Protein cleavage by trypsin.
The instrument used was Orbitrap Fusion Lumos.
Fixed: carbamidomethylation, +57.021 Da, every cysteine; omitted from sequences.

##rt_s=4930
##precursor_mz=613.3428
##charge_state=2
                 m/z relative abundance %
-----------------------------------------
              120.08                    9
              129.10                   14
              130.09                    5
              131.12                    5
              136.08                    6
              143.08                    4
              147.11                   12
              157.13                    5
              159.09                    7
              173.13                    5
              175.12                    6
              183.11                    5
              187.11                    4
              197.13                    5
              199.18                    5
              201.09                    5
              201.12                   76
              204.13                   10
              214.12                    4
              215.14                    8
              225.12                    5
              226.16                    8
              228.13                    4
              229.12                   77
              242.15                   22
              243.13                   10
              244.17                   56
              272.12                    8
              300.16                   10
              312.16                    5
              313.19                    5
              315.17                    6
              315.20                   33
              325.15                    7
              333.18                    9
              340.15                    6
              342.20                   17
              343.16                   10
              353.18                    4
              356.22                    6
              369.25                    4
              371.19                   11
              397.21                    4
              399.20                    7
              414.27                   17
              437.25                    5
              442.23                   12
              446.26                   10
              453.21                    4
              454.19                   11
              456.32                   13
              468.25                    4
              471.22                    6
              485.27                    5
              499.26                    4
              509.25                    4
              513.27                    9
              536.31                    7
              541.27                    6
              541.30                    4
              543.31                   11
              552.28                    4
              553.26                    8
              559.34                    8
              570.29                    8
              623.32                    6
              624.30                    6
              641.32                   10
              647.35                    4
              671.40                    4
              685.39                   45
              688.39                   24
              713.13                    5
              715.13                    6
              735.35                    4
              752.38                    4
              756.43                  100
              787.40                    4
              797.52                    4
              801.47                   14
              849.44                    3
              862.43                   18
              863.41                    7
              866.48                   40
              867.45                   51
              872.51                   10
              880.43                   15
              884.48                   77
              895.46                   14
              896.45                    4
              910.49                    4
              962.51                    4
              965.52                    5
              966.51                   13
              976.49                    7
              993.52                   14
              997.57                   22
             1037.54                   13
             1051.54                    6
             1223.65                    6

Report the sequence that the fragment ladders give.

For the precursor at m/z 613.3428 in charge state 2+, the neutral mass is 1224.671 Da.

Reading from the C-terminal end, the y series starts at water plus a proton (19.018):
y1 147.11: +128.09 = K
y2 244.17: +97.06 = P
y3 315.20: +71.03 = A
y4 414.27: +99.07 = V
y5 543.31: +129.04 = E
y7 685.39: +142.08 = a mass that would fit A + A
y8 756.43: +71.04 = A
y9 884.48: +128.05 = Q
y10 997.57: +113.09 = L/I
Whole peptide (MH+) minus the last y ion: 228.11 = perhaps D + L/I, or E + V, or M + P (order unknown)

b-ion ladder, read starting at the N-terminus, from a single proton (1.007):
b2 229.12: +228.11 = perhaps D + L/I, or E + V, or M + P (order unknown)
b3 342.20: +113.08 = L/I
b5 541.30: +199.10 = perhaps A + Q (order unknown)

Reading, N- to C-terminus: <gap 228.11>LQA<gap 142.08>EVAPK (unresolved stretches are given as masses). L stands for leucine or isoleucine, which have the same mass.

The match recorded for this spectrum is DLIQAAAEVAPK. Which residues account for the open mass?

DL accounts for the 228.11 gap (calc. 228.111).
AA accounts for the 142.08 gap (calc. 142.074).
Total: 1224.671 Da calculated, 1224.671 Da from the precursor.

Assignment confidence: secure
Annotated peaks:
129.10: y1-H2O
130.09: y1-NH3
143.08: internal AA
147.11: y1
201.09: internal AE
201.12: a2
214.12: internal AAA
226.16: y2-H2O
229.12: b2
242.15: internal IQ
244.17: y2
272.12: internal AAE
300.16: internal AEV
313.19: internal IQA
315.20: y3
342.20: b3
343.16: internal AAAE
371.19: internal AAEV
397.21: internal EVAP
414.27: y4
541.30: b5
543.31: y5
685.39: y7
756.43: y8
866.48: y9-H2O
867.45: y9-NH3
884.48: y9
997.57: y10